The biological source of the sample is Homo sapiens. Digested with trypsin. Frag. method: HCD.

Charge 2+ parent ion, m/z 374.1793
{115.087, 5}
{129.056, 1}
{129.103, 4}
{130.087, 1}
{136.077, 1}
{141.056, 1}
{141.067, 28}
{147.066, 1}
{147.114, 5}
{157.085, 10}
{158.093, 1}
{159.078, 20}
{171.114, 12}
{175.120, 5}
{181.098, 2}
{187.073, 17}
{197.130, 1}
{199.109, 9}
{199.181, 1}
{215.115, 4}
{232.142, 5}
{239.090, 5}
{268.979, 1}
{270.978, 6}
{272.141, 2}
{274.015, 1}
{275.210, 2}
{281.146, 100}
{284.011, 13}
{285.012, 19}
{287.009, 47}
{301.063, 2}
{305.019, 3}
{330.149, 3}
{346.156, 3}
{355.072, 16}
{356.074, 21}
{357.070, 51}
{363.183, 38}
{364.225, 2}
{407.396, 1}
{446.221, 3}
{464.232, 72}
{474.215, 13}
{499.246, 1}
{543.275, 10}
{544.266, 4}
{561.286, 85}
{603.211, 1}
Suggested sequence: ADPTMGR [firm]
Molecular formula: C29H50N10O11S; Precursor mass error: +7.9 ppm; Protein match: Fascin-3 (FSCN3, Q9NQT6); Protein positions: 159-165; Protein's organism: Homo sapiens; Measured neutral mass: 746.344 Da; Residues the ladder does not order: A1-D2
Fragment ions:
{115.087, 5} = unknown
{129.056, 1} = unknown
{129.103, 4} = unknown
{130.087, 1} = unknown
{136.077, 1} = unknown
{141.056, 1} = unknown
{141.067, 28} = unknown
{147.066, 1} = unknown
{147.114, 5} = unknown
{157.085, 10} = unknown
{158.093, 1} = y1-NH3
{159.078, 20} = a2
{171.114, 12} = int PT-CO
{175.120, 5} = y1
{181.098, 2} = int PT-H2O
{187.073, 17} = b2
{197.130, 1} = unknown
{199.109, 9} = int PT
{199.181, 1} = unknown
{215.115, 4} = y2-NH3
{232.142, 5} = y2
{239.090, 5} = unknown
{268.979, 1} = unknown
{270.978, 6} = unknown
{272.141, 2} = y5-H2O^2
{274.015, 1} = unknown
{275.210, 2} = unknown
{281.146, 100} = y5^2
{284.011, 13} = unknown
{285.012, 19} = unknown
{287.009, 47} = unknown
{301.063, 2} = unknown
{305.019, 3} = unknown
{330.149, 3} = y6-NH3^2
{346.156, 3} = y3-NH3
{355.072, 16} = unknown
{356.074, 21} = unknown
{357.070, 51} = unknown
{363.183, 38} = y3
{364.225, 2} = unknown
{407.396, 1} = unknown
{446.221, 3} = y4-H2O
{464.232, 72} = y4
{474.215, 13} = unknown
{499.246, 1} = unknown
{543.275, 10} = y5-H2O
{544.266, 4} = unknown
{561.286, 85} = y5
{603.211, 1} = unknown